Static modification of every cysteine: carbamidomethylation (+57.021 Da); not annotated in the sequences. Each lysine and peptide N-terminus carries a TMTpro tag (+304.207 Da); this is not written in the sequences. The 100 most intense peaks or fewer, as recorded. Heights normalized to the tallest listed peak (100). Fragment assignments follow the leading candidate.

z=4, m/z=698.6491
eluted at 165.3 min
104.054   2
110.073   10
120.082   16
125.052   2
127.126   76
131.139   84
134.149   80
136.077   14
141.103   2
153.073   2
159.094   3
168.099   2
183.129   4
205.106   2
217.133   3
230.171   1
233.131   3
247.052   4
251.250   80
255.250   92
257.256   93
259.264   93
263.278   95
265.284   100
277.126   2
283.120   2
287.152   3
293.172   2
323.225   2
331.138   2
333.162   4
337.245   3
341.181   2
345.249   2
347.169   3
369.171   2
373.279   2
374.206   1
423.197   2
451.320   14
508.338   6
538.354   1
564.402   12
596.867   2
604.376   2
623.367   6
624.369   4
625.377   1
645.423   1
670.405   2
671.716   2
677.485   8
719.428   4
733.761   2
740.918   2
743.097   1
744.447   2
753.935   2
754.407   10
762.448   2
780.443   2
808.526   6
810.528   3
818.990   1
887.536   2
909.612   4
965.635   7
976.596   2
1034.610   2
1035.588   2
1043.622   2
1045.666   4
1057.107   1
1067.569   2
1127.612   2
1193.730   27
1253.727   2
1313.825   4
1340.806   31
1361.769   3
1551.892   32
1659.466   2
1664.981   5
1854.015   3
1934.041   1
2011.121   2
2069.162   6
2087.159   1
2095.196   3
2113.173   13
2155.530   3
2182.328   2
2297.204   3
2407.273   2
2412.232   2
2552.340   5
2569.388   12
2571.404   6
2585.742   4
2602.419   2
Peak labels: y(1) (451.320), y(2) (508.338), y(3) (623.367), y(4) (754.407), y(7) (1127.612), b(3) (965.635), b(5) (1193.730), b(6) (1340.806), b(7)++ (719.428), b(8) (1551.892), b(9) (1664.981), M immonium (104.054), F immonium (120.082), Y immonium (136.077), reporter (127.126), reporter (131.139), reporter (134.149), y(3) isotope (624.369), y(3) 2nd isotope (625.377)
Rank 1: KLDLDFPNLPYLMDGK [99%]
Modified residues: only the fixed ones
Calculated mass: 2790.5812 Da
Precursor mass error: -5.0 ppm
Share of listed intensity explained: 35%
Precursor neutral mass: 2790.567 Da
Residues the ladder does not order: K1-D3, L4-D5, P10-L12

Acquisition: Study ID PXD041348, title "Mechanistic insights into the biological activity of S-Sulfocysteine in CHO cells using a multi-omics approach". Sample origin: Cricetulus griseus. The protease here was trypsin. What were the spectra measured on? timsTOF Pro.